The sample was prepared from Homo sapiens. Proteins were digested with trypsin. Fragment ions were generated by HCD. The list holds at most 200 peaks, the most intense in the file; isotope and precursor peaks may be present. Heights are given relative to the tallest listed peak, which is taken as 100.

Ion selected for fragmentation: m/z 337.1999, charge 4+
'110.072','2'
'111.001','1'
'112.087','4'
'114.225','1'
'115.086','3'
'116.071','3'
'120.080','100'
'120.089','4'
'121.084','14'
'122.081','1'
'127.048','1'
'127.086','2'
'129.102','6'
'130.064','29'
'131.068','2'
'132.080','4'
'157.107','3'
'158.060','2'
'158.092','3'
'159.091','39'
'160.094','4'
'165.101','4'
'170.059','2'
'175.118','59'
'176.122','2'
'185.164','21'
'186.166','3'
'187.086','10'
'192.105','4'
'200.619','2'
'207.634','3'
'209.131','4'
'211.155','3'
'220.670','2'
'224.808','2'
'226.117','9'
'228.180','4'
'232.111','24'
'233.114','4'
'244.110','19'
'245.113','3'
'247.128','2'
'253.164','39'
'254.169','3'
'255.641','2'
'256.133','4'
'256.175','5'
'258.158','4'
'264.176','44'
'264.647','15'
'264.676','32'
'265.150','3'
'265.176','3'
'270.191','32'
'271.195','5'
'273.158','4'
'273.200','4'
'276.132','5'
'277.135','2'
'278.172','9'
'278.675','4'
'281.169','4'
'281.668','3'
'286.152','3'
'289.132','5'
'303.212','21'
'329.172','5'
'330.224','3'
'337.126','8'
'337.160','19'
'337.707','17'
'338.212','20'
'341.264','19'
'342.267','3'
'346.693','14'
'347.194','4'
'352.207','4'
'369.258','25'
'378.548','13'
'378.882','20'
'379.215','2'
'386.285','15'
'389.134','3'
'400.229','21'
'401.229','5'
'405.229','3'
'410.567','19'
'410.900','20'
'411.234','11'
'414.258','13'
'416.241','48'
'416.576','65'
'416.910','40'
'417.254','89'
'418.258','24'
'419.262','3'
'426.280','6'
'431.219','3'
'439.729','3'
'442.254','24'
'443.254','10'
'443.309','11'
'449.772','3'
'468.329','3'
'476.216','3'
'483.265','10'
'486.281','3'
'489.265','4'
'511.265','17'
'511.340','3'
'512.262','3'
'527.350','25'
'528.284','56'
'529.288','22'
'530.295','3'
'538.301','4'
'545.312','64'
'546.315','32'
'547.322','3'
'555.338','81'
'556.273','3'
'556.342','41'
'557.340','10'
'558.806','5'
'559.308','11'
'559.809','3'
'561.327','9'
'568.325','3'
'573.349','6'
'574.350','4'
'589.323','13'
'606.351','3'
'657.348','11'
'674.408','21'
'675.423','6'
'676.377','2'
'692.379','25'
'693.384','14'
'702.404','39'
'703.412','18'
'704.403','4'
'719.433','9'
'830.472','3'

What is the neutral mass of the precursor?
Taking the proton mass 1.00728 off the m/z and then multiplying by 4 gives 1344.770 Da.

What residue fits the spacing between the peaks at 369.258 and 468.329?
It works out to 99.071, which fits valine (V) (residue mass 99.068).

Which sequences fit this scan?
VIRVWFQNKR
How sure: 99%

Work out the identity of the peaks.
112.087 -> imm R-NH3; 120.080 -> imm F; 121.084 -> imm F 13C; 157.107 -> y1-H2O; 158.092 -> y1-NH3; 159.091 -> imm W; 160.094 -> imm W 13C; 175.118 -> y1; 176.122 -> y1 13C; 185.164 -> a2; 186.166 -> a2 13C; 200.619 -> y3-NH3 2+; 209.131 -> y3 2+; 228.180 -> internal RV-CO; 256.175 -> internal RV; 258.158 -> internal VW-CO; 264.647 -> y4-NH3 2+; 265.150 -> y4-NH3 2+ 13C; 270.191 -> internal IR; 271.195 -> internal IR 13C; 273.158 -> y4 2+; 276.132 -> internal FQ; 286.152 -> internal VW; 303.212 -> y2; 341.264 -> a3; 342.267 -> a3 13C; 346.693 -> y5 2+; 347.194 -> y5 2+ 13C; 369.258 -> b3; 378.548 -> y8 3+; 400.229 -> y3-NH3; 401.229 -> y3-NH3 13C; 416.241 -> y9 3+; 416.576 -> y9 3+ 13C; 416.910 -> y9 3+ 13C2; 417.254 -> y3; 418.258 -> y3 13C; 419.262 -> y3 13C2; 431.219 -> y6-NH3 2+; 439.729 -> y6 2+; 442.254 -> internal RVW; 443.254 -> internal RVW 13C; 468.329 -> b4; 489.265 -> y7 2+; 528.284 -> y4-NH3; 529.288 -> y4-NH3 13C; 530.295 -> y4-NH3 13C2; 545.312 -> y4; 546.315 -> y4 13C; 547.322 -> y4 13C2; 555.338 -> internal IRVW; 556.342 -> internal IRVW 13C; 557.340 -> internal IRVW 13C2; 558.806 -> y8-NH3 2+; 589.323 -> internal RVWF; 692.379 -> y5; 693.384 -> y5 13C

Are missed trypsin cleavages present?
The chain stayed uncut after R3 and K9, which makes 2.